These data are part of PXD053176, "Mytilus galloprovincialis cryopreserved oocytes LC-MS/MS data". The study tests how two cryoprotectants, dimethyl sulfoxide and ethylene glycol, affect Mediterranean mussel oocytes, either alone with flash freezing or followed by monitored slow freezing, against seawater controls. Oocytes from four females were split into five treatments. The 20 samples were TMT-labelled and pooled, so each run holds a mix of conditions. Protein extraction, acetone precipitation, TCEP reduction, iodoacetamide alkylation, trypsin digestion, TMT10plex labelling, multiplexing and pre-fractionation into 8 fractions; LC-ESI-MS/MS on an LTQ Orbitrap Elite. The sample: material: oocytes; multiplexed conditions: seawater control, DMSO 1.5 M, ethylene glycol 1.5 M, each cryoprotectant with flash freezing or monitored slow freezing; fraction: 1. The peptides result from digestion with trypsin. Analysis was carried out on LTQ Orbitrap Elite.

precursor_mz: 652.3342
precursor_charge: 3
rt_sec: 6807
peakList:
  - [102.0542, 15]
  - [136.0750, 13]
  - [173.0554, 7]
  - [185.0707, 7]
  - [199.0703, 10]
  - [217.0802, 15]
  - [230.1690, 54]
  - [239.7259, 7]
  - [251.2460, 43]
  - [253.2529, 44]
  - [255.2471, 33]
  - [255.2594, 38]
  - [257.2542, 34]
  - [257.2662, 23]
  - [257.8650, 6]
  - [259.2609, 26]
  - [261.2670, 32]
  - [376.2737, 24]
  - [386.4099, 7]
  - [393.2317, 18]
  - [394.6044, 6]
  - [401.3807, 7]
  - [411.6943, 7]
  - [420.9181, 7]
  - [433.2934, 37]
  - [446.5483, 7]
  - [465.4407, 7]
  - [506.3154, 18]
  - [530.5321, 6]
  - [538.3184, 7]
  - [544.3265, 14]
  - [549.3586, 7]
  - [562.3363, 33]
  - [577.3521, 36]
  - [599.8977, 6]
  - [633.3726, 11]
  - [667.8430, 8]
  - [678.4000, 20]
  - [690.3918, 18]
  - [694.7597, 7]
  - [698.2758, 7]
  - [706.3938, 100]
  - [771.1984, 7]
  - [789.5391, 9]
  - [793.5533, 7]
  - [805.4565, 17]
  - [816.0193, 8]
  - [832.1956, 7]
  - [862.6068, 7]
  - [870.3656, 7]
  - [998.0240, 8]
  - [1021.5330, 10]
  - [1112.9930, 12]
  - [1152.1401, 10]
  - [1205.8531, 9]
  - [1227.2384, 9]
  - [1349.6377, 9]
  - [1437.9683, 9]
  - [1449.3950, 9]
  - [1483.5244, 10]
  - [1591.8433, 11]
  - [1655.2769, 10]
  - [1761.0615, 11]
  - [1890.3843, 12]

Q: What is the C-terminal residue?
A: Lysine [K].

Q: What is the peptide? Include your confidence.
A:
1. [TMT6plex]-YLAEVTDEDGAEGK[TMT6plex]	near certain

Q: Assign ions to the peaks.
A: 102.0542 is E immonium | 136.0750 is Y immonium | 230.1690 is cleaved tag | 376.2737 is y1+ | 393.2317 is b1+ | 433.2934 is y2+ | 506.3154 is b2+ | 544.3265 is y3-H2O+ | 549.3586 is a3+ | 562.3363 is y3+ | 577.3521 is b3+ | 633.3726 is y4+ | 678.4000 is a4+ | 690.3918 is y5+ | 706.3938 is b4+ | 805.4565 is b5+ | 1021.5330 is b7+

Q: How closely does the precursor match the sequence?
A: Error -6.6 ppm vs. calculated m/z 652.3385.

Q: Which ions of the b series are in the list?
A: b1, b2, b3, b4, b5 and b7.

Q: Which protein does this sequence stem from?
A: 14-3-3 protein epsilon (MGAL_10B065428, A0A8B6HIS2), residues 140 to 153.